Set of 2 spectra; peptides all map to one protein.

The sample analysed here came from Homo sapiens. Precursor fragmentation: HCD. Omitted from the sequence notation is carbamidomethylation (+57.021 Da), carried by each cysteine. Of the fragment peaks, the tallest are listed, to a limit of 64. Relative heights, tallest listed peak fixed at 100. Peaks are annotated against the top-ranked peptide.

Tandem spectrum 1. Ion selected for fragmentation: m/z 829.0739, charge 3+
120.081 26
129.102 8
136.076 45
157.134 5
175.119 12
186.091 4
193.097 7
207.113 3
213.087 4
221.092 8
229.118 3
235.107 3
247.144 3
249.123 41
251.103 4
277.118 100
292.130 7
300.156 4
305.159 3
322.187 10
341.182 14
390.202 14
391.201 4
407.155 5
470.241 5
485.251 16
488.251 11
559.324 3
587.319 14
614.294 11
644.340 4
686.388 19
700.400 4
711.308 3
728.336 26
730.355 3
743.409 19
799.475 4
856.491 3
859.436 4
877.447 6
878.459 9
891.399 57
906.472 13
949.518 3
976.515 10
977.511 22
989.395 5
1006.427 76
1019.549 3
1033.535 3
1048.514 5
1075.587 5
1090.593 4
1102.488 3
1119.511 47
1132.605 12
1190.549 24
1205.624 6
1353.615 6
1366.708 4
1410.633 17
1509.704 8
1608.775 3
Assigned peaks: {"175.119": "y1", "322.187": "y2", "485.251": "y3", "614.294": "y4", "728.336": "y5", "891.399": "y6", "1006.427": "y7", "1119.511": "y8", "1190.549": "y9", "1353.615": "y10", "1410.633": "y11", "1509.704": "y12", "1608.775": "y13", "1048.514": "y17(2+)", "277.118": "b2", "390.202": "b3", "877.447": "b7", "976.515": "b8", "1075.587": "b9", "1132.605": "b10", "1366.708": "b12", "305.159": "y2-NH3", "711.308": "y5-NH3", "989.395": "y7-NH3", "1102.488": "y8-NH3", "859.436": "b7-H2O", "249.123": "a2", "193.097": "int(GY-CO)", "207.113": "int(YA-CO)", "213.087": "int(PD)", "221.092": "int(GY)", "229.118": "int(LD)", "235.107": "int(YA)", "247.144": "int(FV)", "292.130": "int(GYA)", "300.156": "int(ALD)", "341.182": "int(PDK)", "391.201": "int(DKF)", "407.155": "int(YNE)", "488.251": "int(PDKF)", "587.319": "int(PDKFV)", "686.388": "int(PDKFVV)", "120.081": "imm(F)", "136.076": "imm(Y)"}
Proposed sequence: FEIPDKFVVGYALDYNEYFR
P(correct): 99%
Other possibilities: none

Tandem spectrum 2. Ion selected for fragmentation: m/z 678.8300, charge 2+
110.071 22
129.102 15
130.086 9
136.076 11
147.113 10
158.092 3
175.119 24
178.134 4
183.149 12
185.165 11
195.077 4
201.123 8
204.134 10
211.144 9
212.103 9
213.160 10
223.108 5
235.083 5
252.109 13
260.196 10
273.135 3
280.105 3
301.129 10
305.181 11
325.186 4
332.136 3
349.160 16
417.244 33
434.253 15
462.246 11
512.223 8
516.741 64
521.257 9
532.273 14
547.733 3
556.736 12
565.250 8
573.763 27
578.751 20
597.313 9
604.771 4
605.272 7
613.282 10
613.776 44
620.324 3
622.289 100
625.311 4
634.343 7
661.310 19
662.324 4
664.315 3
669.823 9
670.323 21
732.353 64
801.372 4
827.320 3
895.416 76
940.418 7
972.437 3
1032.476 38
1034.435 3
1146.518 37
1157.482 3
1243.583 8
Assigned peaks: {"175.119": "y1", "417.244": "y3", "532.273": "y4", "661.310": "y5", "732.353": "y6", "895.416": "y7", "1032.476": "y8", "516.741": "y8(2+)", "1146.518": "y9", "573.763": "y9(2+)", "622.289": "y10(2+)", "211.144": "b2", "325.186": "b3", "462.246": "b4", "625.311": "b5", "940.418": "b8", "158.092": "y1-NH3", "565.250": "y9-NH3(2+)", "613.282": "y10-H2O(2+)", "613.776": "y10-NH3(2+)", "183.149": "a2", "434.253": "a4", "597.313": "a5", "669.823": "precursor-H2O(2+)", "670.323": "precursor-NH3(2+)", "212.103": "int(PN)", "252.109": "int(NH)", "273.135": "int(HY-CO)", "301.129": "int(HY)", "349.160": "int(PNH)", "512.223": "int(PNHY)", "110.071": "imm(H)", "136.076": "imm(Y)"}
Proposed sequence: IPNHYAEDLER
P(correct): 99%
Other possibilities: none

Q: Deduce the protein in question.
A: Hypoxanthine-guanine phosphoribosyltransferase (HPRT1, P00492).

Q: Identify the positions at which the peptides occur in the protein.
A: IPNHYAEDLER (24-34), FEIPDKFVVGYALDYNEYFR (181-200).

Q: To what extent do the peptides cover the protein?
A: 31 of the 218 residues, or 14%.